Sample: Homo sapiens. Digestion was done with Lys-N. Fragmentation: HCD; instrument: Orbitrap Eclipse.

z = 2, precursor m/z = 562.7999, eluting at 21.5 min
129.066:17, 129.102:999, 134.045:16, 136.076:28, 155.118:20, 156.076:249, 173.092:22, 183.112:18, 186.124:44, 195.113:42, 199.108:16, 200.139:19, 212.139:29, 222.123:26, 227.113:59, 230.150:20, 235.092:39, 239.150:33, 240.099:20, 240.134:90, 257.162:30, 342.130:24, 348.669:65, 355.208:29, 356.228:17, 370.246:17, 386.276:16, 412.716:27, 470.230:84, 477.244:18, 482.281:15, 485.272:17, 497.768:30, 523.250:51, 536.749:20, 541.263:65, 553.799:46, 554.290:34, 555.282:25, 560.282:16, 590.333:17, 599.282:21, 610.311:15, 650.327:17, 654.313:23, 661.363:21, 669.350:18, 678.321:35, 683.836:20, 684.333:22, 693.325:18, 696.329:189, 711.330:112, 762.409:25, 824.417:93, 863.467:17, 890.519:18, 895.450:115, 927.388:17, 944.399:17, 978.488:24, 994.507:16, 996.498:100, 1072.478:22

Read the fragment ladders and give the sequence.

A neutral mass of 1123.585 Da follows from the precursor at m/z 562.7999 with charge 2+.

Here is the y series, read from the C-terminus and starting from water plus a proton (19.018):
y1 134.045: +115.027 = D
y2 235.092: +101.047 = T
y(n) 654.313: +419.221 = a gap of unknown composition
y(n) 711.330: +57.017 = G
y(n) 824.417: +113.087 = L/I
y(n) 895.450: +71.033 = A
y(n) 996.498: +101.048 = T
From the end of the y ladder to the whole peptide (MH+): 128.09 = K

Start at 1.007 (a proton) and follow the b series from the N-terminus:
b2 230.150: +229.143 = a mass that would fit K + T
b(n) 890.519: +660.369 = a gap of unknown composition
From the last b ion to the whole peptide (MH+ - H2O): 216.06 = a mass that would fit D + T, or E + S

Result: KTALG[419.221]TD, incomplete where a mass is shown. Each L may be isoleucine.

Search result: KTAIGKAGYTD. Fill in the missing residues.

KAGY accounts for the 419.221 gap (calc. 419.217).
The whole peptide comes to 1123.587 Da, against 1123.585 measured.

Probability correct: 99%
Fragment annotation: 134.05 = y1, 136.08 = imm Y, 212.14 = b2-H2O, 230.15 = b2, 235.09 = y2, 257.16 = internal GKA, 370.25 = internal AIGK, 412.72 = y8++, 553.80 = precursor-H2O++, 554.29 = precursor-NH3++, 654.31 = y6, 693.33 = y7-H2O, 711.33 = y7, 824.42 = y8, 890.52 = b9, 895.45 = y9, 978.49 = y10-H2O, 996.50 = y10